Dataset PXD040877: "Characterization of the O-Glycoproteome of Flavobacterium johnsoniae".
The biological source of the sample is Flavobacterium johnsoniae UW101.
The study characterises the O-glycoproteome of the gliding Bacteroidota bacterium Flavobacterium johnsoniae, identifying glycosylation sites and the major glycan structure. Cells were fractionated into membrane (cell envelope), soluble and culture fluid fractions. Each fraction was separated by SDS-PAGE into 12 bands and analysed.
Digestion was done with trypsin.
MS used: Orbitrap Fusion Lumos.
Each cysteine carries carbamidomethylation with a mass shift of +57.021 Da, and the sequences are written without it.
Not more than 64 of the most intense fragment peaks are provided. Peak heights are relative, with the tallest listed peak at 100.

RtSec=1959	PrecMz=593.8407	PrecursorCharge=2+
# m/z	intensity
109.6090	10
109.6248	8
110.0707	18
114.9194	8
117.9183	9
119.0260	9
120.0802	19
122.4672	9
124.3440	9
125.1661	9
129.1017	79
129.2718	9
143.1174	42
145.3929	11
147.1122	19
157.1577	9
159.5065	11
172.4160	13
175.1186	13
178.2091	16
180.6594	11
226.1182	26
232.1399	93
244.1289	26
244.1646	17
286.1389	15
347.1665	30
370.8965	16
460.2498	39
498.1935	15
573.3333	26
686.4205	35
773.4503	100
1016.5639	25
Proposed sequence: GIDKSLLLN[+0.9840]GR
Assignment confidence: 99%
PTMs: deamidation on N9 | Error: -4.1 ppm | Explained intensity: 55% | Bonds covered: 9 of 10 | From protein: Mechanosensing system component YbdG (Fjoh_2846, A5FG03) | Order not shown by the fragments: G1-I2
Interpreted peaks: a2 at 143.12; y1 at 175.12; y2 at 232.14; internal DK at 244.13; b3 at 286.14; y3 at 347.17; y4 at 460.25; y5 at 573.33; y6 at 686.42; y7 at 773.45; y9 at 1016.56